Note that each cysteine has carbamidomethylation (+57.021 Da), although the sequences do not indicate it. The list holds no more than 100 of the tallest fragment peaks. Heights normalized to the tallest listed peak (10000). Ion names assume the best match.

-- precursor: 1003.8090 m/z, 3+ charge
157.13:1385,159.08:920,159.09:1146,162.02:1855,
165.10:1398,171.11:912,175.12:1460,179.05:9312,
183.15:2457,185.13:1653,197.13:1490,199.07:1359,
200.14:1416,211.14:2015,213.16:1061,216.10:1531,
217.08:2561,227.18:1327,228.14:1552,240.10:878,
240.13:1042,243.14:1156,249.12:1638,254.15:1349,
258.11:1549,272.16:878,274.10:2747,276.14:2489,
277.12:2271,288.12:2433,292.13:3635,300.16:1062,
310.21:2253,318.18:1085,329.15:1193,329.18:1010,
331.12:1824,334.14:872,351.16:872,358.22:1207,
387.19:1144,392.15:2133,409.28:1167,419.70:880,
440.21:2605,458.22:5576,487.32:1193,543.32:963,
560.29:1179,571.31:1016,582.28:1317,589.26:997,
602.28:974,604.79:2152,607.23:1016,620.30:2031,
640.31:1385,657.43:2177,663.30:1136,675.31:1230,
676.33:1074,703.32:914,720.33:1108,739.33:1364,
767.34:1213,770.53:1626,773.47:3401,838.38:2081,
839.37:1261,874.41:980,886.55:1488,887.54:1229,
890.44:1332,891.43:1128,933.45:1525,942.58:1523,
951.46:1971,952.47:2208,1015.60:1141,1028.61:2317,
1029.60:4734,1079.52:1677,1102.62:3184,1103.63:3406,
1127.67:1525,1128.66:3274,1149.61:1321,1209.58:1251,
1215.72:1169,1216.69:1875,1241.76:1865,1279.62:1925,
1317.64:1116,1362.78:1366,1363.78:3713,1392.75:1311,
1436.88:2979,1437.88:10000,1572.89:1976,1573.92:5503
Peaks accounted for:
* 179.05 = y1+
* 292.13 = y2+
* 276.14 = b2+
* 620.30 = b6+
* 767.34 = b7+
* 838.38 = b8+
* 951.46 = b9+
* 1079.52 = b10+
* 1279.62 = b12+
* 933.45 = b9-H2O+
Top candidate: FQSSAVM[+15.9949]ALQEASEAYLVGLFEDTNLC [highly likely]
Chemical formula: C131H201N31O46S2
Precursor mass error: +8.9 ppm
Bonds covered: 9 of 26
Residues whose order the peaks leave open: F1-Q2, S3-V6, E11-A12, S13-N25

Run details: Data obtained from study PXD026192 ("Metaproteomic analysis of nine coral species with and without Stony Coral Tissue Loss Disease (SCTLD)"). Recorded for this sample: organism: Colpophyllia natans; material: coral nubbin (tissue with skeleton). The digestion used trypsin. Spectra from Orbitrap Fusion Lumos.